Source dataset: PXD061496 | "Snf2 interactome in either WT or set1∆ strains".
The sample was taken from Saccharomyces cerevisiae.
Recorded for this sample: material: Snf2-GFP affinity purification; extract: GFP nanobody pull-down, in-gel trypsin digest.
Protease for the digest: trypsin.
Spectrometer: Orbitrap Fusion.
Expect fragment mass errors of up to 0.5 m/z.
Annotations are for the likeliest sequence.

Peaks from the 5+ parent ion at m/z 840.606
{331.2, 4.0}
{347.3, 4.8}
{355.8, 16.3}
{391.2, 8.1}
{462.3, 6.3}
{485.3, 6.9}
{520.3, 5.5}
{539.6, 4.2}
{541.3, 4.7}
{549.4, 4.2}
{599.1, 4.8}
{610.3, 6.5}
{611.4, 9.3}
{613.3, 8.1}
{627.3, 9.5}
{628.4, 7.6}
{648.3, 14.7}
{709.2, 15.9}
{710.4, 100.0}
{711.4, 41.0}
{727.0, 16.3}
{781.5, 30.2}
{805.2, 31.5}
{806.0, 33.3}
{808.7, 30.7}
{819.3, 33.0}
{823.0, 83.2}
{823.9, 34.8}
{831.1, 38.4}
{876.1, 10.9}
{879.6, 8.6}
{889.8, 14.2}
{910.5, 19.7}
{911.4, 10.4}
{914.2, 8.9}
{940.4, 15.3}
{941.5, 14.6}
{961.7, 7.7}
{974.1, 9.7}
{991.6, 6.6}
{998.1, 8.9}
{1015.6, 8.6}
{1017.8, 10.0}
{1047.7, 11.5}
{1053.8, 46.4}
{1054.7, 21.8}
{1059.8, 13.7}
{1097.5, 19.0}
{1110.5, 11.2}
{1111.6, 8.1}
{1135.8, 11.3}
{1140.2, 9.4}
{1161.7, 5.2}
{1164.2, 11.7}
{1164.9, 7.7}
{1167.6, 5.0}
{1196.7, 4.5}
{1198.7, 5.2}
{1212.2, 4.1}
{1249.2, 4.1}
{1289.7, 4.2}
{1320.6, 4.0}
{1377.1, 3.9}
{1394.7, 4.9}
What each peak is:
m/z 485.3: y3 +FYR
m/z 613.3: y4 +Q
m/z 710.4: y5 +P
m/z 355.8: y5(2+)
m/z 781.5: y6 +A
m/z 391.2: y6(2+)
m/z 910.5: y7 +E
m/z 1110.5: y9 +SI
m/z 1320.6: y11 +PI
m/z 1015.6: y27(3+)
m/z 1212.2: b22(2+)
m/z 808.7: b22(3+)
m/z 1059.8: b29(3+)
m/z 1097.5: b30(3+) +I
m/z 1164.2: b32(3+) +EA
m/z 331.2: a3
m/z 1053.8: y18(2+) or b29-H2O(3+)
m/z 711.4: y5 13C
m/z 911.4: y7 13C
m/z 1111.6: y9 13C
Ranking:
1. NPFNKPNIETGENHN(+0.98)GQSISNENDVKPISIEAPQFYR | 45%
2. N(+0.98)PFNKPNIETGENHNGQSISNENDVKPISIEAPQFYR | 10%
3. NPFNKPNIETGEN(+0.98)HNGQSISNENDVKPISIEAPQFYR | 10%
4. NPFNKPNIETGENHNGQ(+0.98)SISNENDVKPISIEAPQFYR | 5%
The doubt is over which residue is modified.